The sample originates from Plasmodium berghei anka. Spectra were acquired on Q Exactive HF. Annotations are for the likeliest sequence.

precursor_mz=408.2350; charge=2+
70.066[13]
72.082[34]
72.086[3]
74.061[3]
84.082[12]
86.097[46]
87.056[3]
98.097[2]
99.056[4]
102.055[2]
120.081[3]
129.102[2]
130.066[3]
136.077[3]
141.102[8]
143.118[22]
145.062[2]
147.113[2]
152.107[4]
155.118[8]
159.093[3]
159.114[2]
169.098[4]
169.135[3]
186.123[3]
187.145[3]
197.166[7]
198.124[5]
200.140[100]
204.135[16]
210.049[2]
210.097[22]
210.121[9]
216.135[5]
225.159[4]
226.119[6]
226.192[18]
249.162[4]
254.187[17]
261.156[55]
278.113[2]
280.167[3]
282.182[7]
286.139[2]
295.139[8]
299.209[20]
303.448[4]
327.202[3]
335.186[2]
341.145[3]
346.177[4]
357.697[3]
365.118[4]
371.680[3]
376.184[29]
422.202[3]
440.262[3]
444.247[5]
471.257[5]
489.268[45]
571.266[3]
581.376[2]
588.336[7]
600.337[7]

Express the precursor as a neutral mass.
814.455 Da [(m/z − 1.00728) × 2].

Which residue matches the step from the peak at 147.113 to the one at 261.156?
A difference of 114.043 is observed; it matches asparagine (N), residue mass 114.043.

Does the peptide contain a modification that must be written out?
Yes: deamidation on N5.

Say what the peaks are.
  147.11 y1 +K
  261.16 y2 +N
  376.18 y3 +N(deam)
  489.27 y4 +L
  327.20 b3 +VNI
  129.10 y1-H2O
  471.26 y4-H2O
  186.12 a2
  299.21 a3
  72.08 Imm-V
  84.08 Imm-K-NH3
  86.10 Imm-L/I
  87.06 Imm-N

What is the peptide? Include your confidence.
VNILN(deam)NK 0.98

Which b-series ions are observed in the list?
b3.

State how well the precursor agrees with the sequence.
The error is +0.7 ppm relative to the theoretical m/z of 408.2347.